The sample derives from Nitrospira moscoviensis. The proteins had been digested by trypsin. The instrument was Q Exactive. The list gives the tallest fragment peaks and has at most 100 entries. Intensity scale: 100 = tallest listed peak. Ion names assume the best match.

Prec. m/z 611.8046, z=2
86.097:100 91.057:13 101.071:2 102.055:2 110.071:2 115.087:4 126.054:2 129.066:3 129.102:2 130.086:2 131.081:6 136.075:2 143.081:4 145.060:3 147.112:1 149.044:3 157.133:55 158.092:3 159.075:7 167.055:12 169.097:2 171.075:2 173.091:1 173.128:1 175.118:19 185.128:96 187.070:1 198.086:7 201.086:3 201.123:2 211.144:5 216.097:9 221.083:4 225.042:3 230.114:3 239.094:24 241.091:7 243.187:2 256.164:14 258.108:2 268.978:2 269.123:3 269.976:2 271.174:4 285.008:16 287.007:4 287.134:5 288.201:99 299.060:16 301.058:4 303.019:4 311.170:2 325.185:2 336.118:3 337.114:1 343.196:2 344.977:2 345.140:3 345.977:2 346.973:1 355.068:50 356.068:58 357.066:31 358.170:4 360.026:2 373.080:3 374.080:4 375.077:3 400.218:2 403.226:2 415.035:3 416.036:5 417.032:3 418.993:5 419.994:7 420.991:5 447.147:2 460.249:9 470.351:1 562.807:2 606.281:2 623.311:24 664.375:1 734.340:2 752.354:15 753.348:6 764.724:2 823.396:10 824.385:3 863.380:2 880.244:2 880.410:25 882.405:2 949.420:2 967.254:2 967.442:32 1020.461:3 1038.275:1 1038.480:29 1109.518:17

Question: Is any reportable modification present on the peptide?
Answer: Nope.

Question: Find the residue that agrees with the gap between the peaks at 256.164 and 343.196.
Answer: The match is serine (S): gap 87.032, residue mass 87.032.

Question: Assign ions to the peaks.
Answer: 175.118 y1; 288.201 y2; 403.226 y3; 460.249 y4; 623.311 y5; 752.354 y6; 823.396 y7; 880.410 y8; 967.442 y9; 1038.480 y10; 1109.518 y11; 185.128 b2; 256.164 b3; 343.196 b4; 400.218 b5; 158.092 y1-17; 271.174 y2-17; 606.281 y5-17; 734.340 y6-18; 863.380 y8-17; 1020.461 y10-18; 325.185 b4-18; 157.133 a2; 101.071 int(GA-28); 115.087 int(AA-28); 129.066 int(GA); 131.081 int(AS-28); 143.081 int(AA); 145.060 int(SG); 159.075 int(AS); 173.091 int(AE-28); 198.086 int(ASG-18); 201.086 int(AE); 216.097 int(ASG); 230.114 int(AAS); 258.108 int(GAE); 287.134 int(AASG); 336.118 int(YGD); 345.140 int(SGAE); 86.097 L/I immonium; 102.055 E immonium; 136.075 Y immonium

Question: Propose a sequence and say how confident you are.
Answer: IAASGAEYGDIR (99%)

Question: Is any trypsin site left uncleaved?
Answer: The peptide contains none.

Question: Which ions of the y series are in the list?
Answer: y1, y2, y3, y4, y5, y6, y7, y8, y9, y10 and y11.

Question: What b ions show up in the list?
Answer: b2, b3, b4 and b5.

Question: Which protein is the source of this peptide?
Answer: TldD/PmbA family protein (NITMOv2_4831, A0A0K2GK14), residues 17 to 28.